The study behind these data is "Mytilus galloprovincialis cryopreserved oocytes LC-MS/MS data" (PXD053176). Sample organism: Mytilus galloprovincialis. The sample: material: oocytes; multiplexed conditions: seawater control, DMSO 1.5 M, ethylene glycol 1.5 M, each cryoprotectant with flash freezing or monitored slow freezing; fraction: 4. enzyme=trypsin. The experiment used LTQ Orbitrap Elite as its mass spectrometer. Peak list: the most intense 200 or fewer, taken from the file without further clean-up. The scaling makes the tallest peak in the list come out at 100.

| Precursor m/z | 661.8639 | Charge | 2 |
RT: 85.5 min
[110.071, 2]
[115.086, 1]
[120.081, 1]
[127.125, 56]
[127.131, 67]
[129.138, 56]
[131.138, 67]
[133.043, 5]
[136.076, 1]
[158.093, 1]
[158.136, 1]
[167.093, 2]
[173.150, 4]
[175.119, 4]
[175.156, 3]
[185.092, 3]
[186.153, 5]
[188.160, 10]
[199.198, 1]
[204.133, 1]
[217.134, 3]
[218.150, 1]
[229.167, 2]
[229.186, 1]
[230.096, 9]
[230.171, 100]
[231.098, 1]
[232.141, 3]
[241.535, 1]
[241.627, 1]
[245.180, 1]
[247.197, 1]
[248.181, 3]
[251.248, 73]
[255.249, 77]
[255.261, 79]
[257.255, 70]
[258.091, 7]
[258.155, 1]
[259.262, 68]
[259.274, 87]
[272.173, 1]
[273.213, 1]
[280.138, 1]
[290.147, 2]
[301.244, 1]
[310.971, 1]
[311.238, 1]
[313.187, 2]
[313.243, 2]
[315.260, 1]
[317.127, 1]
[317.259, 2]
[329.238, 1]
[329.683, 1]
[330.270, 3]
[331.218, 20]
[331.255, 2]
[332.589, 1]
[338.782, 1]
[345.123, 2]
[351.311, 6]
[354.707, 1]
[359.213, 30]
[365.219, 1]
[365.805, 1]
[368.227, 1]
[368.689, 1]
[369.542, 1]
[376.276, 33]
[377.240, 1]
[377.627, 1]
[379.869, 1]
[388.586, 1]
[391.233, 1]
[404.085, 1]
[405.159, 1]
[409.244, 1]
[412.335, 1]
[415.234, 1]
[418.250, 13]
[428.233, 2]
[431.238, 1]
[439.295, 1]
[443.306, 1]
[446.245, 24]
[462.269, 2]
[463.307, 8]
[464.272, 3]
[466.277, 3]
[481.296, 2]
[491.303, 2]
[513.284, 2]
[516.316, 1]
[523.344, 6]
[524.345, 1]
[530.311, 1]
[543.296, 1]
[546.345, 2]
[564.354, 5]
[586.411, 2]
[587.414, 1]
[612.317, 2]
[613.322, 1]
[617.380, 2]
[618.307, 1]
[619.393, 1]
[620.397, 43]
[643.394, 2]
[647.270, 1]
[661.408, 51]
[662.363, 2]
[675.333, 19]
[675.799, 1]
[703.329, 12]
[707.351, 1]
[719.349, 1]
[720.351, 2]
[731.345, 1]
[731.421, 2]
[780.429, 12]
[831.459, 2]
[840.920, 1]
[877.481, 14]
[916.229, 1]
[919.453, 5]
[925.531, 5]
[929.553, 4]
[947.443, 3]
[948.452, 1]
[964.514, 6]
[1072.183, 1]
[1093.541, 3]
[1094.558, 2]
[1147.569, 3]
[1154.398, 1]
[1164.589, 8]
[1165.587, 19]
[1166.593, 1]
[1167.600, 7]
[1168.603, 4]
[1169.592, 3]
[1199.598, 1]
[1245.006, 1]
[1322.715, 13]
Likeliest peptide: (+229.16)-ESPC(+57.02)PFK(+229.16)
Est. probability: 0.99
Modified residues: a TMT 6/10/11-plex tag on the N-terminus, carbamidomethylation on C4 and a TMT 6/10/11-plex tag on K7
Theoretical neutral mass: 1321.7106 Da
Matched intensity: 45%
Cleavages seen: 6 of 6
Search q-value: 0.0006
From protein: Sialate O-acetylesterase (MGAL_10B088044, A0A8B6FQ59)
Position in protein: 498-504
Species: Mytilus galloprovincialis
Precursor neutral mass: 1321.713 Da
Matched peaks: 230.171 = intact tag | 131.138 = reporter | 127.131 = reporter | 127.125 = reporter | 129.138 = reporter | 620.397 = y3 | 376.276 = y1 | 359.213 = b1 | 446.245 = b2 | 331.218 = a1 | 675.333 = a4 | 877.481 = y5 | 418.250 = a2 | 1322.715 = prec | 703.329 = b4 | 780.429 = y4 | 523.344 = y2 | 964.514 = y6 | 133.043 = immonium C(cam) | 919.453 = a6 | 947.443 = b6 | 345.123 = int(SPC(+57.02)) | 428.233 = b2-H2O | 405.159 = int(C(+57.02)PF) | 543.296 = b3 | 120.081 = immonium F | 948.452 = b6 isotope | 524.345 = y2 isotope